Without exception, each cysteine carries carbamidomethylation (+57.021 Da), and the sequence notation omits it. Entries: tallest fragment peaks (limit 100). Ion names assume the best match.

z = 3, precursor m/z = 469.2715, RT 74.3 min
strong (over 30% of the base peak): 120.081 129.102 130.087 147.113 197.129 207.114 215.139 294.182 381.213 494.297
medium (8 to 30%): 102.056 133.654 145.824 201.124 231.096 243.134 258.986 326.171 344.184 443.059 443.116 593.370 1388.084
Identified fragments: 102.056 (E immonium), 120.081 (F immonium), 129.102 (y1-H2O), 130.087 (y1-NH3), 147.113 (y1), 197.129 (b2-H2O), 201.124 (int. LS), 215.139 (b2), 231.096 (int. TE), 243.134 (int. EL), 294.182 (y2), 326.171 (b3-H2O), 344.184 (b3), 381.213 (y3), 494.297 (y4), 593.370 (y5)
Candidate sequences:
1. ITELENLVLSFK (99%)
Elemental formula: C65H108N14O20 | Monoisotopic mass: 1404.7864 Da | Intensity explained: 84% | Protein match: Cell division protein ZapB (FUT82_02840, A0A0B7GXT1) | Protein positions: 42-53 | Order not fixed by the main ion series: I1-T2, L4-L7

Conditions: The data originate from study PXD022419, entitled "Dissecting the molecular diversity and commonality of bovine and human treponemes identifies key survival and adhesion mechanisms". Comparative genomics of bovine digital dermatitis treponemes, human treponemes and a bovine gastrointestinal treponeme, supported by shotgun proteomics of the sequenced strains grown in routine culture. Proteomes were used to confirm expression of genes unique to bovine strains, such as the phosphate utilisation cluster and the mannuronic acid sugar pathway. Sample details: material: cell pellet. Enzyme used for proteolysis: trypsin. Run on Q Exactive.